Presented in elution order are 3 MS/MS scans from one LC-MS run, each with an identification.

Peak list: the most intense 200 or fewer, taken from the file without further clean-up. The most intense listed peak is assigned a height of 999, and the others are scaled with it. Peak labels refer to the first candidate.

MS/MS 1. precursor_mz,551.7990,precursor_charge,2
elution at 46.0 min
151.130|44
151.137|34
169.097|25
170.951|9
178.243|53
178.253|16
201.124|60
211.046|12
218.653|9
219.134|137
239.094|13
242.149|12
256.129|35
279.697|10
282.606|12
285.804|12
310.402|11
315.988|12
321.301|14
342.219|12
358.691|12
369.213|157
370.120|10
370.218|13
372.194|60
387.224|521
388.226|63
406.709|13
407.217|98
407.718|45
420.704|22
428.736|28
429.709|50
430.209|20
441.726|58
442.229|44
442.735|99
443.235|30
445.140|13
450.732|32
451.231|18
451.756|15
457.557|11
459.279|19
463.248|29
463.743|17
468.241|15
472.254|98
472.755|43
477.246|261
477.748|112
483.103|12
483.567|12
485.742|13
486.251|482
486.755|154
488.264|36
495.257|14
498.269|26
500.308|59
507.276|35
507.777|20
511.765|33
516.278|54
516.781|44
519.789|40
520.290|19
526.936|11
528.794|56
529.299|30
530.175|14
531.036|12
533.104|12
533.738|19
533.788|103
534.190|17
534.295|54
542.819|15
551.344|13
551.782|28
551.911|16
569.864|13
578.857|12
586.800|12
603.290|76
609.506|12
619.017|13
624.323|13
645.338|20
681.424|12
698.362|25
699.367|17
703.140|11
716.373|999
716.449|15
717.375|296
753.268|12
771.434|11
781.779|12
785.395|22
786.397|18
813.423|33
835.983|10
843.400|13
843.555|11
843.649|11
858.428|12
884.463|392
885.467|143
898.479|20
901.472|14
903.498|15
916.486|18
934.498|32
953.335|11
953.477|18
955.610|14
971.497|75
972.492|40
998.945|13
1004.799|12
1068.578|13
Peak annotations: 219.134 = y2 +SL, 387.224 = y4 +PA, 500.308 = y5 +L, 771.434 = y7 +RD, 934.498 = y8 +Y, 516.278 = y9^2+ +P, 169.097 = b2 +AP, 488.264 = b4 +YR, 603.290 = b5 +D, 716.373 = b6 +L, 358.691 = b6^2+, 813.423 = b7 +P, 407.217 = b7^2+, 884.463 = b8 +A, 442.735 = b8^2+, 971.497 = b9 +S, 486.251 = b9^2+, 201.124 = y2-H2O, 369.213 = y4-H2O, 916.486 = y8-H2O, 507.276 = y9-H2O^2+, 698.362 = b6-H2O, 953.477 = b9-H2O, 477.246 = b9-H2O^2+, 256.129 = PAS internal, 645.338 = PYRDL internal, 370.218 = y4-H2O isotope, 388.226 = y4 isotope, 407.718 = b7^2+ isotope, 443.235 = b8^2+ isotope, 477.748 = b9-H2O^2+ isotope, 486.755 = b9^2+ isotope, 507.777 = y9-H2O^2+ isotope, 516.781 = y9^2+ isotope, 699.367 = b6-H2O isotope, 717.375 = b6 isotope, 885.467 = b8 isotope, 972.492 = b9 isotope
Putative IDs:
- APYRDLPASL, 0.99
Chemical formula: C50H79N13O15 | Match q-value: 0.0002 | Observed mass: 1101.583 Da

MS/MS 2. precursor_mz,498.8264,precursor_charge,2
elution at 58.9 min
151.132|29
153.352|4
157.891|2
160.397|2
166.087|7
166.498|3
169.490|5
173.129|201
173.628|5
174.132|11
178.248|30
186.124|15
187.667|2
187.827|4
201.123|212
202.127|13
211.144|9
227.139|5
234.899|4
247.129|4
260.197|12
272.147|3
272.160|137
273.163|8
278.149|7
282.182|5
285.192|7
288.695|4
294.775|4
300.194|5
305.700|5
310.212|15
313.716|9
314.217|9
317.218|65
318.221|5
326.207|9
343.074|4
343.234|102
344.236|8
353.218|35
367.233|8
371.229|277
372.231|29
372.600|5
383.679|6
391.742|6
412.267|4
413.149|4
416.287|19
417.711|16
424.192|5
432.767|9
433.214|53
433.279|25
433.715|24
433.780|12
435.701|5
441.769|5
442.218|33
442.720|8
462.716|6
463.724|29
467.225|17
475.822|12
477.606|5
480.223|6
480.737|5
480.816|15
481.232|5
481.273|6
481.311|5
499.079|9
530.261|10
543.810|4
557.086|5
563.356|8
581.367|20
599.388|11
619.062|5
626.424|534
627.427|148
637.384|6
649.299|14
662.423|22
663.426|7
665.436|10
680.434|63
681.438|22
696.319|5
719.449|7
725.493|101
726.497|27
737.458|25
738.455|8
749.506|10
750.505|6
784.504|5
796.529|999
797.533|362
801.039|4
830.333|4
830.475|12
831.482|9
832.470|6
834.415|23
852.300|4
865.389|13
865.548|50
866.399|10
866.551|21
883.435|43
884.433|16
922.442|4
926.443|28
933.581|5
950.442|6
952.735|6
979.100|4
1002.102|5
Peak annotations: 260.197 = y2 +KL, 317.218 = y3 +G, 416.287 = y4 +V, 626.424 = y6 +PL, 313.716 = y6^2+, 725.493 = y7 +V, 796.529 = y8 +A, 201.123 = b2 +TV, 272.160 = b3 +A, 371.229 = b4 +V, 581.367 = b6 +PL, 680.434 = b7 +V, 737.458 = b8 +G, 865.548 = b9 +K, 433.279 = b9^2+, 300.194 = y3-NH3, 353.218 = b4-H2O, 563.356 = b6-H2O, 662.423 = b7-H2O, 719.449 = b8-H2O, 173.129 = a2, 343.234 = a4, 186.124 = GK internal, 211.144 = PL internal, 285.192 = VGK internal, 310.212 = VPL internal, 367.233 = VAVP internal, 174.132 = a2 isotope, 202.127 = b2 isotope, 273.163 = b3 isotope, 318.221 = y3 isotope, 344.236 = a4 isotope, 372.231 = b4 isotope, 433.780 = b9^2+ isotope, 627.427 = y6 isotope, 663.426 = b7-H2O isotope, 681.438 = b7 isotope, 726.497 = y7 isotope, 738.455 = b8 isotope, 797.533 = y8 isotope, 866.551 = b9 isotope
Putative IDs:
- TVAVPLVGKL, 0.99
Chemical formula: C47H85N11O12 | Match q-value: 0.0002 | Observed mass: 995.638 Da

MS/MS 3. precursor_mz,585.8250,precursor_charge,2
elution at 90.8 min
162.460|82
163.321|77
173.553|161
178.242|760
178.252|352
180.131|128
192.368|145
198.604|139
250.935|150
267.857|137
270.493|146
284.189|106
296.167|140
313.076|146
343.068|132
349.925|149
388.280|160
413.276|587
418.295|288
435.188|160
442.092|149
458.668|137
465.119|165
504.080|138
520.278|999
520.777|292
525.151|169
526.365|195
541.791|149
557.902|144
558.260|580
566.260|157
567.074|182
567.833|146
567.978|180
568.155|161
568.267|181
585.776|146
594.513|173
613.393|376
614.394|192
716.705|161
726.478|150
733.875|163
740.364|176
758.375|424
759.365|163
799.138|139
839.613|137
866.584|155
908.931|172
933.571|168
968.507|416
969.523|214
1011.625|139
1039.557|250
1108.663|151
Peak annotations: 413.276 = y4, 526.365 = y5 +L, 613.393 = y6 +S, 726.478 = y7 +I, 558.260 = b5, 758.375 = b7 +SL, 968.507 = b9 +PI, 1039.557 = b10 +A, 740.364 = b7-H2O, 614.394 = y6 isotope
Putative IDs:
- SPMEISLPIAL, 0.99
Chemical formula: C53H91N11O16S | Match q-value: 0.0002 | Observed mass: 1169.635 Da

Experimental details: Source organism: Homo sapiens. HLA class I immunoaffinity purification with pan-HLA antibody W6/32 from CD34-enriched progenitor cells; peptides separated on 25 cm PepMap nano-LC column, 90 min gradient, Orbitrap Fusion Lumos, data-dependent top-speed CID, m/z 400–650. Conditions of this sample: material: CD34-enriched hematopoietic progenitor cells from mobilized blood; clinical group: benign (no hematological malignancy); extract: HLA class I peptides (W6/32 immunoaffinity); method: nano-LC-MS/MS, Orbitrap Fusion Lumos, CID, positive. Prep note: protease digestion skipped. Spectra were acquired by CID fragmentation.